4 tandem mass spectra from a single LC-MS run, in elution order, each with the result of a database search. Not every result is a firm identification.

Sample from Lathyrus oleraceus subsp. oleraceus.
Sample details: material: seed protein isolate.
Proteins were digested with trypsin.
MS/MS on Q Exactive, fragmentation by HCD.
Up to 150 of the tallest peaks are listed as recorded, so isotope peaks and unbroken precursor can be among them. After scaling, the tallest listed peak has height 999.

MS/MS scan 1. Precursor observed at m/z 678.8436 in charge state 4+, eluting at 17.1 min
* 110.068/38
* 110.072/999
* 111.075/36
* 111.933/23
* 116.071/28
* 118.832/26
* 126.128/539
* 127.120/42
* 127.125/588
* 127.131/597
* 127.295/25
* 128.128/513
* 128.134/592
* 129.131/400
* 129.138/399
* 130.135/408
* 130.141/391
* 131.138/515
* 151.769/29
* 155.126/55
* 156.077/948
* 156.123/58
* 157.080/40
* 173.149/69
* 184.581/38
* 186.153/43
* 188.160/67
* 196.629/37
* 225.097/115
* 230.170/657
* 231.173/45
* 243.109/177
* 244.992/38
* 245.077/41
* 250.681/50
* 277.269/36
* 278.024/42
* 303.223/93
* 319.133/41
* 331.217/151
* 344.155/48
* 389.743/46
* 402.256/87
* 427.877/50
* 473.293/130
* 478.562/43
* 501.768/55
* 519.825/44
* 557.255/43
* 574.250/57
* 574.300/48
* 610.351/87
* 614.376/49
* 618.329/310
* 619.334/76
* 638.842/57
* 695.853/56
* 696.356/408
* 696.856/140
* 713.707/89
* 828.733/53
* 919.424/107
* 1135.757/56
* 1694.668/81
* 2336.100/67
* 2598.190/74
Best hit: [TMT6plex]-TATDGEDK[TMT6plex]DHHK[TMT6plex]DETTSH isolated at M+1 (very strong)
Fragment ions: 110.072 (imm(H)) | 111.075 (imm(H) isotope) | 126.128 (reporter ion) | 127.120 (reporter ion) | 127.125 (reporter ion) | 127.131 (reporter ion) | 128.128 (reporter ion) | 128.134 (reporter ion) | 129.131 (reporter ion) | 129.138 (reporter ion) | 130.135 (reporter ion) | 130.141 (reporter ion) | 131.138 (reporter ion) | 156.077 (y1) | 157.080 (y1 isotope) | 225.097 (y2-H2O) | 230.170 (whole tag) | 231.173 (whole tag isotope) | 243.109 (y2) | 245.077 (int. ED) | 303.223 (a1) | 331.217 (b1) | 344.155 (y3) | 402.256 (b2) | 473.293 (int. DK[TMT6plex]) | 574.250 (y5) | 610.351 (int. K[TMT6plex]DH) | 618.329 (b4) | 619.334 (b4 isotope) | 638.842 (b8 2+) | 696.356 (b9 2+) | 696.856 (b9 2+ isotope) | 919.424 (b7)

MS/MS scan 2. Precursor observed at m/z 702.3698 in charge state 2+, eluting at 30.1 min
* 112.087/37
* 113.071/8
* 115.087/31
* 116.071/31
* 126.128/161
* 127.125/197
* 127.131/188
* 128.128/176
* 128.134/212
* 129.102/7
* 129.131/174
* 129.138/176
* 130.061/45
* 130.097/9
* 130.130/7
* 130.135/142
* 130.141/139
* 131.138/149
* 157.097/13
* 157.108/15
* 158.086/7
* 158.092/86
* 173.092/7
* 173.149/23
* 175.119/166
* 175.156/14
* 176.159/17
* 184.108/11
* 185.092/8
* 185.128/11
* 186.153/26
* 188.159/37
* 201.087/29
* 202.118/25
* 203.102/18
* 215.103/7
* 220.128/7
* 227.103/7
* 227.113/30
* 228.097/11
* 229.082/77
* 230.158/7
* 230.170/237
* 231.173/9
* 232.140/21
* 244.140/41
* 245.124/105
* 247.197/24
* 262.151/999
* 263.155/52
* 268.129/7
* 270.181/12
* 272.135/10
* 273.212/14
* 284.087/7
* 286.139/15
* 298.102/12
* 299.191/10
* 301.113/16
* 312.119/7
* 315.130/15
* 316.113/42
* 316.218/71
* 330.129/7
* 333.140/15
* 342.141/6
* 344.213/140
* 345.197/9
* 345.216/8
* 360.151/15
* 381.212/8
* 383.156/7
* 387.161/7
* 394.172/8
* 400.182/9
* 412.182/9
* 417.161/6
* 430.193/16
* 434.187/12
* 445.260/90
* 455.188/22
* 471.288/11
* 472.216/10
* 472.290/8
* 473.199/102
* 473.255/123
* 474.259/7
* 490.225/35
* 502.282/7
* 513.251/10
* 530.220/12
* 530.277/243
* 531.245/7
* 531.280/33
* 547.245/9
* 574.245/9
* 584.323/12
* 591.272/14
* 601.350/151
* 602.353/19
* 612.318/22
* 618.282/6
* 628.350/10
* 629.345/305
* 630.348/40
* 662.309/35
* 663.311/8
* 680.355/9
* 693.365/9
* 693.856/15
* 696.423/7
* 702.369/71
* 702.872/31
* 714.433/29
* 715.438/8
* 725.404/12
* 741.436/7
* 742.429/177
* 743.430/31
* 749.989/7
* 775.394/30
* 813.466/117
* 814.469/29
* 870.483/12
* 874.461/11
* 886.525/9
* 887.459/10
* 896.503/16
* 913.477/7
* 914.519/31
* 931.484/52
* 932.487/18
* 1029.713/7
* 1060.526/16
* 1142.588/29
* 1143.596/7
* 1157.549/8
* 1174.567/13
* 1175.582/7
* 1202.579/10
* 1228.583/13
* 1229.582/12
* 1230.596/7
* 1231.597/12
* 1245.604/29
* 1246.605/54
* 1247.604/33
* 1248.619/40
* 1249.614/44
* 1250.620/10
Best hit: [TMT6plex]-NEGVLATP[Oxidation]DSR (moderate)
Fragment ions: 112.087 (imm(R-NH3)) | 126.128 (reporter ion) | 127.125 (reporter ion) | 127.131 (reporter ion) | 128.128 (reporter ion) | 128.134 (reporter ion) | 129.102 (int. GV-CO) | 129.131 (reporter ion) | 129.138 (reporter ion) | 130.130 (reporter ion) | 130.135 (reporter ion) | 130.141 (reporter ion) | 131.138 (reporter ion) | 157.097 (int. GV) | 157.108 (y1-H2O) | 158.092 (y1-NH3) | 173.092 (int. AT) | 175.119 (y1) | 185.128 (int. LA) | 201.087 (int. P[Oxidation]D-CO) | 215.103 (int. TP[Oxidation]) | 229.082 (int. P[Oxidation]D) | 230.170 (whole tag) | 231.173 (whole tag isotope) | 244.140 (y2-H2O) | 245.124 (y2-NH3) | 262.151 (y2) | 263.155 (y2 isotope) | 268.129 (int. EGV-H2O) | 270.181 (int. GVL) | 286.139 (int. EGV) | 298.102 (int. P[Oxidation]DS-H2O) | 312.119 (int. TP[Oxidation]D-H2O) | 316.113 (int. P[Oxidation]DS) | 316.218 (a1) | 330.129 (int. TP[Oxidation]D) | 344.213 (b1) | 345.216 (b1 isotope) | 360.151 (y3-NH3) | 417.161 (int. TP[Oxidation]DS) | 445.260 (a2) | 472.216 (y4-H2O) | 473.199 (y4-NH3) | 473.255 (b2) | 474.259 (b2 isotope) | 490.225 (y4) | 502.282 (a3) | 513.251 (b3-NH3) | 530.277 (b3) | 531.280 (b3 isotope) | 574.245 (y5-NH3) | 591.272 (y5) | 601.350 (a4) | 602.353 (a4 isotope) | 612.318 (b4-NH3) | 629.345 (b4) | 630.348 (b4 isotope) | 662.309 (y6) | 663.311 (y6 isotope) | 693.365 (p-H2O 2+) | 693.856 (p-NH3 2+) | 702.369 (p 2+) | 702.872 (p 2+ isotope) | 714.433 (a5) | 715.438 (a5 isotope) | 725.404 (b5-NH3) | 742.429 (b5) | 743.430 (b5 isotope) | 775.394 (y7) | 813.466 (b6) | 814.469 (b6 isotope) | 874.461 (y8) | 886.525 (a7) | 896.503 (b7-H2O) | 913.477 (y9-H2O) | 914.519 (b7) | 931.484 (y9) | 932.487 (y9 isotope) | 1060.526 (y10) | 1142.588 (b9) | 1143.596 (b9 isotope)

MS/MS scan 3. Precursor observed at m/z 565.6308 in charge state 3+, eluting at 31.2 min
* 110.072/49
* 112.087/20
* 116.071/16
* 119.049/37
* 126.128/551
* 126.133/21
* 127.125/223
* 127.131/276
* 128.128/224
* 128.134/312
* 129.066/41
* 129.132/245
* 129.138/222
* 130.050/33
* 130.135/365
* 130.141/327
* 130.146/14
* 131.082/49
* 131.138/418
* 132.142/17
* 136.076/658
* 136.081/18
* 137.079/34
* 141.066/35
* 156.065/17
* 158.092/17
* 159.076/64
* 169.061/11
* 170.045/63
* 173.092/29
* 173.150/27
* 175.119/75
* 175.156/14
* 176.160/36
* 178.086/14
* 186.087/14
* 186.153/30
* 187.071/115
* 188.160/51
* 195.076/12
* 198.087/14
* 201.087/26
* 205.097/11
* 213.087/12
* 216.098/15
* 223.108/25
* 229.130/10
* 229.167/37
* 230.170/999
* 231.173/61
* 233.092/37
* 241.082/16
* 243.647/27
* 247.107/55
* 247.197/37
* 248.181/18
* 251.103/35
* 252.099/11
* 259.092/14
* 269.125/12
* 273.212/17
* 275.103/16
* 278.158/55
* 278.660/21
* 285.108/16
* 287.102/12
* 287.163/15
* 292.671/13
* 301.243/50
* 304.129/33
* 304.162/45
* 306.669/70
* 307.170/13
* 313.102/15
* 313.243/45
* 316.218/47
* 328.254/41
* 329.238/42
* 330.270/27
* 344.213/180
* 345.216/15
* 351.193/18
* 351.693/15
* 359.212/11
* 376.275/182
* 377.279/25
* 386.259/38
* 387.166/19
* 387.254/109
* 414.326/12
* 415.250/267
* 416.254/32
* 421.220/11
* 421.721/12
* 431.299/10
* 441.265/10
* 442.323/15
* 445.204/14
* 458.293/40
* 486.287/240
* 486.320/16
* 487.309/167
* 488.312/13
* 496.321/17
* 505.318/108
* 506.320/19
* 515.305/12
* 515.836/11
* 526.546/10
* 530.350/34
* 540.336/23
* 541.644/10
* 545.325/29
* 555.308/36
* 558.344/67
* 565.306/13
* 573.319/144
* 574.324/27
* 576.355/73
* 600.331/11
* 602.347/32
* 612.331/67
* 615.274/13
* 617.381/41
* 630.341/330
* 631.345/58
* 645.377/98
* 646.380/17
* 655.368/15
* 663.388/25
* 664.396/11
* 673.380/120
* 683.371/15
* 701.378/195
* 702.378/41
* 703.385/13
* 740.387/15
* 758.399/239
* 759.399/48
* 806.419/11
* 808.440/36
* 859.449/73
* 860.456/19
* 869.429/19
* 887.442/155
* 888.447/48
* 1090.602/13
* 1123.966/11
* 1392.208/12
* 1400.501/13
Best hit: none found

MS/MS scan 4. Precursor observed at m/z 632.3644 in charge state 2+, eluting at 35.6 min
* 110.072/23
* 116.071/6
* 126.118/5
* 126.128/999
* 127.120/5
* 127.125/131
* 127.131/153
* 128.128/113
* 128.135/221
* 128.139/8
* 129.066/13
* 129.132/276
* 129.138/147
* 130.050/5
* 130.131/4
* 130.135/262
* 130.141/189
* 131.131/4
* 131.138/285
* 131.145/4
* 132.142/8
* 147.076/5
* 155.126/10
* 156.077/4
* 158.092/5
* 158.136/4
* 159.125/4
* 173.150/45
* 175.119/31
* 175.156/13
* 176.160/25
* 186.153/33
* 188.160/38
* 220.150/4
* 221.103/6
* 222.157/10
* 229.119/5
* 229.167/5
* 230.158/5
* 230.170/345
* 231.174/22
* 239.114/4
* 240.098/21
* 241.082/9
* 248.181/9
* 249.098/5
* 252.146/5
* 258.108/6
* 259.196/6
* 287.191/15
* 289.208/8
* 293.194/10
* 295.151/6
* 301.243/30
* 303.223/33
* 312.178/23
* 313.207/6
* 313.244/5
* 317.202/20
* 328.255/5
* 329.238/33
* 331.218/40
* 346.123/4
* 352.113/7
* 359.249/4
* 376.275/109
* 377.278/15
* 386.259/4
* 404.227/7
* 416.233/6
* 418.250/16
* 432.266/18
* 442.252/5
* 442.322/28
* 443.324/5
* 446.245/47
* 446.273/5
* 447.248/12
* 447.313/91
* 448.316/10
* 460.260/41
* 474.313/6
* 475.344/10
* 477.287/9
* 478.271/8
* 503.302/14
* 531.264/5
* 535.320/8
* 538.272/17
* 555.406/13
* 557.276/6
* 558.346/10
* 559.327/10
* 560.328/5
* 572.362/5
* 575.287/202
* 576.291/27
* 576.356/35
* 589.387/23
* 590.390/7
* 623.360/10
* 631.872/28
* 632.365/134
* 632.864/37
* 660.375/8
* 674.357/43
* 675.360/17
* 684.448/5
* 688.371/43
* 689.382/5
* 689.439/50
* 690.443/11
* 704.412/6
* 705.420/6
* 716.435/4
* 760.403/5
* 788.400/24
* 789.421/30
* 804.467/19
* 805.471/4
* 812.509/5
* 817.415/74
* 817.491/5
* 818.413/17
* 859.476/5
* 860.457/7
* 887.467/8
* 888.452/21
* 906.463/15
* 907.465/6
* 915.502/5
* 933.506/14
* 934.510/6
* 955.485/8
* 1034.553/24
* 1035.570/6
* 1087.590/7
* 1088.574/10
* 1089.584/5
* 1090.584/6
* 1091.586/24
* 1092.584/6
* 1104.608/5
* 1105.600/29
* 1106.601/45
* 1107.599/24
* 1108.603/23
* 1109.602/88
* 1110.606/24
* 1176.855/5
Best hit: [TMT6plex]-TEVEEAK[TMT6plex] (very strong)
Fragment ions: 126.118 (reporter ion) | 126.128 (reporter ion) | 127.120 (reporter ion) | 127.125 (reporter ion) | 127.131 (reporter ion) | 128.128 (reporter ion) | 128.135 (reporter ion) | 128.139 (reporter ion) | 129.132 (reporter ion) | 129.138 (reporter ion) | 130.131 (reporter ion) | 130.135 (reporter ion) | 130.141 (reporter ion) | 131.131 (reporter ion) | 131.138 (reporter ion) | 131.145 (reporter ion) | 132.142 (reporter ion isotope) | 230.170 (whole tag) | 231.174 (whole tag isotope) | 303.223 (a1) | 331.218 (b1) | 359.249 (y1-NH3) | 376.275 (y1) | 377.278 (y1 isotope) | 432.266 (a2) | 442.252 (b2-H2O) | 447.313 (y2) | 448.316 (y2 isotope) | 460.260 (b2) | 558.346 (y3-H2O) | 559.327 (b3) | 560.328 (b3 isotope) | 576.356 (y3) | 623.360 (p-H2O 2+) | 632.365 (p 2+) | 632.864 (p 2+ isotope) | 660.375 (a4) | 688.371 (b4) | 789.421 (a5) | 804.467 (y5) | 805.471 (y5 isotope) | 817.415 (b5) | 818.413 (b5 isotope) | 860.457 (a6) | 888.452 (b6) | 915.502 (y6-H2O) | 933.506 (y6) | 934.510 (y6 isotope)